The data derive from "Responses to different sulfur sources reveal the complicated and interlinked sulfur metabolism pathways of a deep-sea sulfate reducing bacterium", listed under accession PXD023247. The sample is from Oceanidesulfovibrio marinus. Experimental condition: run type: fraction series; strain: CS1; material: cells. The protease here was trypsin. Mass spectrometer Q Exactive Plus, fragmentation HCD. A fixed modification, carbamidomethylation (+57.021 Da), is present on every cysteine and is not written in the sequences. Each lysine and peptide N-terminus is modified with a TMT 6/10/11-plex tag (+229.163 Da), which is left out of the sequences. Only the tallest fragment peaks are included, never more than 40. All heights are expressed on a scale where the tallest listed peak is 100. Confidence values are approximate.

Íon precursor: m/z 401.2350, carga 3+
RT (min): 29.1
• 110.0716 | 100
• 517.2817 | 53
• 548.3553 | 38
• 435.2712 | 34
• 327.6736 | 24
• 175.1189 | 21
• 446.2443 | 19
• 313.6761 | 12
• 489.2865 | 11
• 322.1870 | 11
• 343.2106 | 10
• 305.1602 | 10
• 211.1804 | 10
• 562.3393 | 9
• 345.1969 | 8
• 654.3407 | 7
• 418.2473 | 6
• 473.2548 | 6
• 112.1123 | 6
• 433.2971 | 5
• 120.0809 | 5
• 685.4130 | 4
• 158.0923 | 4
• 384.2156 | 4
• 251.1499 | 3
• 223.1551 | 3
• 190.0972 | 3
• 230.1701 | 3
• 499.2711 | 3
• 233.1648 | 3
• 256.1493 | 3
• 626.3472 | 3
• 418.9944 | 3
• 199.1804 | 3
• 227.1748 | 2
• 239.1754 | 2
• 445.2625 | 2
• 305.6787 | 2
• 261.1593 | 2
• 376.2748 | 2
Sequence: DTAHLLFR, probability 99%
Formula: C52[13C]4H89N14[15N]O14
Mass error: +1.1 ppm
Explained intensity: 86%
Backbone bonds with an ion: 7 of 7
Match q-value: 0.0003
Stretches of unproven order: none
Assignments: 175.1189 -> y1, 322.1870 -> y2, 435.2712 -> y3, 548.3553 -> y4, 685.4130 -> y5, 343.2106 -> y5++, 345.1969 -> b1, 446.2443 -> b2, 517.2817 -> b3, 654.3407 -> b4, 327.6736 -> b4++, 384.2156 -> b5++, 158.0923 -> y1-NH3, 305.1602 -> y2-NH3, 499.2711 -> b3-H2O, 418.2473 -> a2, 489.2865 -> a3, 626.3472 -> a4, 199.1804 -> LL-CO internal, 223.1551 -> HL-CO internal, 227.1748 -> LL internal, 233.1648 -> LF-CO internal, 251.1499 -> HL internal, 261.1593 -> LF internal, 110.0716 -> imm(H), 120.0809 -> imm(F), 230.1701 -> tag ion